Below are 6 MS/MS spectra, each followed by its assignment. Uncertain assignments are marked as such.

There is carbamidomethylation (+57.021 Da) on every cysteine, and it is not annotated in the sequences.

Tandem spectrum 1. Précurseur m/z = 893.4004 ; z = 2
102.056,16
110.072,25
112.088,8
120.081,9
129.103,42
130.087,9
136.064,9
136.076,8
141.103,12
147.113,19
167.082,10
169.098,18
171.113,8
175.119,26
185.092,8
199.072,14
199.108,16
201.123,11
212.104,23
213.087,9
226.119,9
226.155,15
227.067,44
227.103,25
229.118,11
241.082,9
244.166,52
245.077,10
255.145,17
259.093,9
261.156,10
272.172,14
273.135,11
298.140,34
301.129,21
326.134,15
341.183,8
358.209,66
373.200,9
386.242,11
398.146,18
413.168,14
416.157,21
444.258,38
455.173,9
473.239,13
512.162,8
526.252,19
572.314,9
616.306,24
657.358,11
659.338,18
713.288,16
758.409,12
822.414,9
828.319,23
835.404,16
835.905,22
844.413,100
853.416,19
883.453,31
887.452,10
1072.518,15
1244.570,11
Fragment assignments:
175.119 → y(1) +R
272.172 → y(2) +P
444.258 → y(4) +AT
616.306 → y(6) +GD
255.145 → y(2)-NH3
373.200 → b(3)-H3PO4
657.358 → b(6)-H3PO4
1072.518 → b(11)-H3PO4
1244.570 → b(13)-H3PO4
844.413 → precursor-H3PO4(2+)
112.088 → imm. R-NH3
120.081 → imm. F
Proposed peptides:
1. RFS[+79.9663]NLGGGVSDGDATPR (prob. 70%)
2. RFSNLGGGVS[+79.9663]DGDATPR (prob. 20%)
The peaks do not settle the modification site.
From protein: Phospholipase D1 (NCU03955, Q7RZB3) | Measured neutral mass: 1784.786 Da

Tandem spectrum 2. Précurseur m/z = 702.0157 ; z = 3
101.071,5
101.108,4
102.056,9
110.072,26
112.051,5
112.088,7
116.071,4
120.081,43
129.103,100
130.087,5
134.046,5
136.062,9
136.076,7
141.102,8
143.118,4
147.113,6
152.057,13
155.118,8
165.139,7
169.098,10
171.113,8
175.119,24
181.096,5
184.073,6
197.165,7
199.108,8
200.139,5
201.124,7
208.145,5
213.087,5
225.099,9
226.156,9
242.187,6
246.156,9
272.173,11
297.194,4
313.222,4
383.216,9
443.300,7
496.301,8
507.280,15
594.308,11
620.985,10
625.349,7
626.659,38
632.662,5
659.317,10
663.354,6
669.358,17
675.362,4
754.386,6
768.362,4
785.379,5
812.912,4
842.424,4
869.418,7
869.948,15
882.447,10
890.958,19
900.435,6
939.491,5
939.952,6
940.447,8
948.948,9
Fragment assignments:
175.119 → y(1) +R
246.156 → y(2) +A
507.280 → y(10)(2+)
939.952 → y(18)(2+)
659.317 → y(19)(3+) +P
226.156 → b(2) +KP
842.424 → y(17)-H3PO4(2+)
890.958 → y(18)-H3PO4(2+)
939.491 → y(19)-H3PO4(2+)
208.145 → b(2)-H2O
101.108 → a(1)
669.358 → precursor-H3PO4(3+)
102.056 → imm. E
112.088 → imm. R-NH3
940.447 → y(18)(2+) iso1
Proposed peptides:
1. KPPASSGRET[+79.9663]PTGSTRPAAR (prob. 50%)
2. KPPAS[+79.9663]SGRETPTGSTRPAAR (prob. 20%)
3. KPPASS[+79.9663]GRETPTGSTRPAAR (prob. 20%)
The peaks do not settle the modification site.
From protein: M protein, serotype 2.1 (NCU08962, Q7S7F2) | Measured neutral mass: 2103.025 Da

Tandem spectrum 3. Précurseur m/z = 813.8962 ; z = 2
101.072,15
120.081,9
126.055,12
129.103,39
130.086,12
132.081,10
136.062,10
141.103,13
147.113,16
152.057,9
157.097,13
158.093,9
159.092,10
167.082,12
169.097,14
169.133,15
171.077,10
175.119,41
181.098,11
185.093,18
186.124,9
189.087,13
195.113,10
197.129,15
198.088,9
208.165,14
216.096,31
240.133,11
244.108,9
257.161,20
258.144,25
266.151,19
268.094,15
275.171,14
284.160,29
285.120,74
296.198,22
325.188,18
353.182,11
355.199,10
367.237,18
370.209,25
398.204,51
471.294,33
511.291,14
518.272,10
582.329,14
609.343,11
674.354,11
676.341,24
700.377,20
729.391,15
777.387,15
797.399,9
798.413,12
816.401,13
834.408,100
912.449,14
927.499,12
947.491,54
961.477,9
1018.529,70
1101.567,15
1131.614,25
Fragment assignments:
175.119 → y(1) +R
518.272 → y(5)
676.341 → y(7) +GT
777.387 → y(8) +T
834.408 → y(9) +G
947.491 → y(10) +L
1018.529 → y(11) +A
1131.614 → y(12) +L
216.096 → b(2) +SQ
158.093 → y(1)-NH3
816.401 → y(9)-H2O
198.088 → b(2)-H2O
285.120 → b(3)-H3PO4
398.204 → b(4)-H3PO4
511.291 → b(5)-H3PO4
582.329 → b(6)-H3PO4
101.072 → imm. Q
Proposed peptides:
1. SQS[+79.9663]LLALGTGTGSAQR (prob. 85%)
2. S[+79.9663]QSLLALGTGTGSAQR (prob. 15%)
The peaks do not settle the modification site.
Calculated mass: 1625.7774 Da | From protein: Transcription factor TamA (NCU05994, V5IKT2) | Measured neutral mass: 1625.778 Da

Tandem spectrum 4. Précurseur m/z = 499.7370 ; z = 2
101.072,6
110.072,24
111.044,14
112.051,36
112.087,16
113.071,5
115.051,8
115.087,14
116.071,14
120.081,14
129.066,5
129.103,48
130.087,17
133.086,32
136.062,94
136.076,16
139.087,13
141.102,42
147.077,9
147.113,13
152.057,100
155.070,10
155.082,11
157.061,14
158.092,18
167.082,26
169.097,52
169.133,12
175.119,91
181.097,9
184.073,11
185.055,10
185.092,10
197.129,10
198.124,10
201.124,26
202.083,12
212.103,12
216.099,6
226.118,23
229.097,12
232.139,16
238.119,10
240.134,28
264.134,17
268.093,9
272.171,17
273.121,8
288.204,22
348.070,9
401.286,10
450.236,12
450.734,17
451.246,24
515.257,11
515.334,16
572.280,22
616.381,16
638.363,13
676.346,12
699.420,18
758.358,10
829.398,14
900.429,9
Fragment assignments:
175.119 → y(1) +R
288.204 → y(2) +L
401.286 → y(3) +I
515.334 → y(4) +N
616.381 → y(5) +T
202.083 → b(2) +SN
158.092 → y(1)-NH3
699.420 → y(6)-H3PO4
184.073 → b(2)-H2O
185.055 → b(2)-NH3
112.087 → imm. R-NH3
Proposed peptides:
1. SNT[+79.9663]TNILR (prob. 95%)
Calculated mass: 997.4594 Da | From protein: Uncharacterized protein (NCU00906, Q7SCV0) | Measured neutral mass: 997.459 Da

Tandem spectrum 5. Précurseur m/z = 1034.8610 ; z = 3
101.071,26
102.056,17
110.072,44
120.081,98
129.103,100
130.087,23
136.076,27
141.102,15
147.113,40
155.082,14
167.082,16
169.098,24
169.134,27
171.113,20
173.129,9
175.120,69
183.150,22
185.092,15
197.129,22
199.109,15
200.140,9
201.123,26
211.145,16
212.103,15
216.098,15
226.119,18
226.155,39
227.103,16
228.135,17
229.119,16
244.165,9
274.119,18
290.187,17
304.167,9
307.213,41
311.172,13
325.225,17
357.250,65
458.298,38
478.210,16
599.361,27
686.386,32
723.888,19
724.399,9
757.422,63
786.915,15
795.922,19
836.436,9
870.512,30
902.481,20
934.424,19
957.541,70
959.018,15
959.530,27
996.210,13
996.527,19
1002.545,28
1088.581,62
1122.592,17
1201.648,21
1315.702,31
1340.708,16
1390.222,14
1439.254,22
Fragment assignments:
175.120 → y(1) +R
599.361 → y(5)
686.386 → y(6) +S
757.422 → y(7) +A
870.512 → y(8) +L
957.541 → y(9) +S
1088.581 → y(10) +M
1315.702 → y(12) +NL
226.155 → b(2) +KP
325.225 → b(3) +V
1340.708 → y(29)-H3PO4(2+)
1390.222 → y(30)-H3PO4(2+)
307.213 → b(3)-H2O
723.888 → b(17)-H3PO4(2+)
795.922 → b(19)-H3PO4(2+)
902.481 → b(21)-H3PO4(2+)
959.018 → b(22)-H3PO4(2+)
216.098 → int(AGS)
311.172 → int(PVGG)
102.056 → imm. E
Proposed peptides:
1. KPVGGVGS[+79.9663]RPGTAGTAAGSVNLMSLASPEVVR (prob. 40%)
2. KPVGGVGSRPGTAGTAAGS[+79.9663]VNLMSLASPEVVR (prob. 20%)
3. KPVGGVGSRPGTAGT[+79.9663]AAGSVNLMSLASPEVVR (prob. 15%)
4. KPVGGVGSRPGT[+79.9663]AGTAAGSVNLMSLASPEVVR (prob. 10%)
The peaks do not settle the modification site.
From protein: LAlv9 family protein (NCU07023, V5IMN4) | Measured neutral mass: 3101.561 Da

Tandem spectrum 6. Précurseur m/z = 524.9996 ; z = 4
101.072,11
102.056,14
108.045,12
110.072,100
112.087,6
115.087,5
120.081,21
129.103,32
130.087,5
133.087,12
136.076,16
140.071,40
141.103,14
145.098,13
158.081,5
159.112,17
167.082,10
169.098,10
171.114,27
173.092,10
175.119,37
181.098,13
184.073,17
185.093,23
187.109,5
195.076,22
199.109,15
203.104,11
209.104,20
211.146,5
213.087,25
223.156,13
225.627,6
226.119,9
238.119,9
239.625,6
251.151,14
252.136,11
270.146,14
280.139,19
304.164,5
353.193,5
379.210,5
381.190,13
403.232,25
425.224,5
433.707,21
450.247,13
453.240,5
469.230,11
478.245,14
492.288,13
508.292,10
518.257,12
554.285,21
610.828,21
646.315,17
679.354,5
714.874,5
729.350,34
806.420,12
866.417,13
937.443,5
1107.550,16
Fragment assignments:
175.119 → y(1) +R
304.164 → y(2) +E
403.232 → y(3) +V
518.257 → y(4) +D
646.315 → y(5) +Q
729.350 → y(6)-H3PO4
866.417 → y(7)-H3PO4
433.707 → y(7)-H3PO4(2+)
937.443 → y(8)-H3PO4
469.230 → y(8)-H3PO4(2+)
1107.550 → y(10)-H3PO4
554.285 → y(10)-H3PO4(2+)
610.828 → y(11)-H3PO4(2+)
679.354 → y(12)-H3PO4(2+)
714.874 → y(13)-H3PO4(2+)
213.087 → b(2)-H2O
102.056 → a(1)
203.104 → a(2)
141.103 → int(AP-CO)
145.098 → int(TA-CO)
169.098 → int(AP)
171.114 → int(IG)
173.092 → int(TA)
181.098 → int(PT-H2O)
199.109 → int(PT)
209.104 → int(AH)
223.156 → int(HI-CO)
251.151 → int(HI)
252.136 → int(TAP-H2O)
270.146 → int(TAP)
280.139 → int(AAH)
379.210 → int(AHIG)
381.190 → int(TAAH)
101.072 → imm. Q
110.072 → imm. H
112.087 → imm. R-NH3
Proposed peptides:
1. ETAPTAAHIGLAHT[+79.9663]QDVER (prob. 99%)
Calculated mass: 2095.9688 Da | From protein: MFS monosaccharide transporter (hgt-1, Q7S0I5) | Measured neutral mass: 2095.969 Da

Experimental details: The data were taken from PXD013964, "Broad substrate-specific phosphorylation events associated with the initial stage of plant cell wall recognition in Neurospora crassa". Sample source (organism): Neurospora crassa. Protein digestion was performed with trypsin. Analysis was carried out on Q Exactive.